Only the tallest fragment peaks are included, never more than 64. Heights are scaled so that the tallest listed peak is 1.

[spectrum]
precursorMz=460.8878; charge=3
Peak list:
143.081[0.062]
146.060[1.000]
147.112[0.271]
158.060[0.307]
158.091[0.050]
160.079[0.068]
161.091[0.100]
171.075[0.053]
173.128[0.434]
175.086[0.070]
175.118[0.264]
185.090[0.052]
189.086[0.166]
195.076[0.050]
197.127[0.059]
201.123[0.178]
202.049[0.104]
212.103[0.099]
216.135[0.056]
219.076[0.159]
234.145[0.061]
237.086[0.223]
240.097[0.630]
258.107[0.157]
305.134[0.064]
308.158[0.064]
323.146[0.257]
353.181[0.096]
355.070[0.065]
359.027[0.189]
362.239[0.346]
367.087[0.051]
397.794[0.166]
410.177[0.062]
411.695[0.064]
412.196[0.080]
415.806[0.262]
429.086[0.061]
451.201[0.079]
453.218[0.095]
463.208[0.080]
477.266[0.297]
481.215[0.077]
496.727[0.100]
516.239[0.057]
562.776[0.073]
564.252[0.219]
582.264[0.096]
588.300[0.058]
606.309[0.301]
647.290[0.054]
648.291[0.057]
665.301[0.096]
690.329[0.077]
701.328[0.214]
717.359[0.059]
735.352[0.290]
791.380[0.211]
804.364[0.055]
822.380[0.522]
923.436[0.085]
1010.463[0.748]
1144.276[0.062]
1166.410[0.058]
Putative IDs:
1. EQLSTSEEN(+0.98)SKK (prob. 0.98)
Formula: C55H93N15O26 | Monoisotopic mass: 1379.6416 Da | Bonds covered: 9 of 11 | Neutral mass: 1379.642 Da | Order not fixed by the main ion series: E1-Q2, S10-K11
Peak assignments: {"147.112": "y1", "240.097": "b2-18", "258.107": "b2", "353.181": "b3-18", "362.239": "y3", "411.695": "y7(2+)", "453.218": "y8-18(2+)", "477.266": "y4", "496.727": "y9-18(2+)", "588.300": "y5-18", "606.309": "y5", "735.352": "y6", "804.364": "y7-18", "822.380": "y7", "923.436": "y8", "1010.463": "y9"}

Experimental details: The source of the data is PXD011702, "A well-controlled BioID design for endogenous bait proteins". In terms of species, the sample is from Homo sapiens. Sample conditions: strain: HCT116; material: cells; treatment: doxorubicin and biotin; dose: doxorubicin 1 µM; biotin 50 µM; time: 24 h; medium: McCoy's 5A with dialyzed FBS; extract: streptavidin enrichment of biotinylated proteins. The enzyme used for digestion was trypsin. Instrument for these spectra: Q Exactive. Charge deconvolution was applied to those fragments whose charge was readable.